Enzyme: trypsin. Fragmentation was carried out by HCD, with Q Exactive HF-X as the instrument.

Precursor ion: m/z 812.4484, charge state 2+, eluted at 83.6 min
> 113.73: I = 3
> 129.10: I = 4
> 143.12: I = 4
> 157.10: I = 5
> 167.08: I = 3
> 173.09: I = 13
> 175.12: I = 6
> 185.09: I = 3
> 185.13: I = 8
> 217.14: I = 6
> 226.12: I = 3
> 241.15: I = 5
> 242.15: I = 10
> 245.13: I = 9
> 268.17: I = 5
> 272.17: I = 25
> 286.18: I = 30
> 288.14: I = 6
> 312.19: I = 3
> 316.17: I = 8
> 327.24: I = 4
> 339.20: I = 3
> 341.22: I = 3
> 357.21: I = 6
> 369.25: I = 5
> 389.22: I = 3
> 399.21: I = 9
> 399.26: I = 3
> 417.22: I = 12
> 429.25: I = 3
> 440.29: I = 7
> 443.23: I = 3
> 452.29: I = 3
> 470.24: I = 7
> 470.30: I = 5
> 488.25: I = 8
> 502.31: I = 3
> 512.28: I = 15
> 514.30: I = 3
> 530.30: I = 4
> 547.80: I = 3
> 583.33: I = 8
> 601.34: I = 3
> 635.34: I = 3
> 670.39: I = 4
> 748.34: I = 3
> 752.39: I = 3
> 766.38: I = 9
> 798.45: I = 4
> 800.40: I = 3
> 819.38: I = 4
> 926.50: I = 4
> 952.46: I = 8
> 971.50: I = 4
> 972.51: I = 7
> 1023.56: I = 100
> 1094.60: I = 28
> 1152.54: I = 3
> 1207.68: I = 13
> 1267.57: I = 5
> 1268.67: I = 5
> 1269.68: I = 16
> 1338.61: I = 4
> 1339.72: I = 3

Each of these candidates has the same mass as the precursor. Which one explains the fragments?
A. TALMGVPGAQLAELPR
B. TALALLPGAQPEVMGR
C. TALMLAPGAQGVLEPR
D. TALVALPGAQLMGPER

It is C, TALMLAPGAQGVLEPR. b and y ions that find a matching peak: 7 for A, 5 for B, 16 for C and 3 for D.

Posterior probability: 0.99
Peak assignments:
m/z 1023.56: y10
m/z 286.18: b3
m/z 1094.60: y11
m/z 272.17: y2
m/z 512.28: y10(2+)
m/z 173.09: b2
m/z 1207.68: y12
m/z 417.22: b4
m/z 399.21: b4-18
m/z 245.13: int. LM
m/z 583.33: b6-18
m/z 185.13: int. AL
m/z 316.17: int. ALM
m/z 175.12: y1
m/z 217.14: int. LM-28
m/z 157.10: int. GV
m/z 268.17: b3-18
m/z 670.39: y6
m/z 926.50: y9
m/z 530.30: b5
m/z 798.45: y7
m/z 129.10: int. GV-28
m/z 339.20: int. LAPG
m/z 502.31: a5
m/z 226.12: int. APG
m/z 547.80: y11(2+)
m/z 601.34: b6
m/z 514.30: y4
m/z 389.22: a4
m/z 429.25: int. ALML